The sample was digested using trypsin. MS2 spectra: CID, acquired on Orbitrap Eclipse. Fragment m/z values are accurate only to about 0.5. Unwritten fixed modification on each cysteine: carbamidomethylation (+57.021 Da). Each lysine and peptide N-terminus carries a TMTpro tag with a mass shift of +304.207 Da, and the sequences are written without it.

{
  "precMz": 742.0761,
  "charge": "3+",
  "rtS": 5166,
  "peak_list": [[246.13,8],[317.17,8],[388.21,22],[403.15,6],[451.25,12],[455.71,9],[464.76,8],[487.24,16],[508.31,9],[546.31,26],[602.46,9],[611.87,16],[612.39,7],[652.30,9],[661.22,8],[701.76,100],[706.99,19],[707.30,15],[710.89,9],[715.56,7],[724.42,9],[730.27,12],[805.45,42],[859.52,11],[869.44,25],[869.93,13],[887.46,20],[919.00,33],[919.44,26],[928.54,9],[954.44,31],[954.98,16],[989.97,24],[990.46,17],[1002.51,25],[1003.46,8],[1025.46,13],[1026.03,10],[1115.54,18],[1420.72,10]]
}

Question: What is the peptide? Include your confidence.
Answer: {"ALLVGTSYIDGDEVVAAAR": "99%"}

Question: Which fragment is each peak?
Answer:
246.13 y2
317.17 y3
388.21 y4
487.24 y5
602.46 b3
611.87 b9^2
715.56 y7
859.52 b6
869.93 b14^2
887.46 y9
919.00 b15^2
928.54 b7-18
954.44 b16^2
989.97 b17^2
1002.51 y10
1003.46 y10 isotope
1025.46 b18^2
1115.54 y11

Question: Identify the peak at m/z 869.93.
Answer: m/z 869.93 is b14^2: the first 14 residues (ALLVGTSYIDGDEV), charge 2+.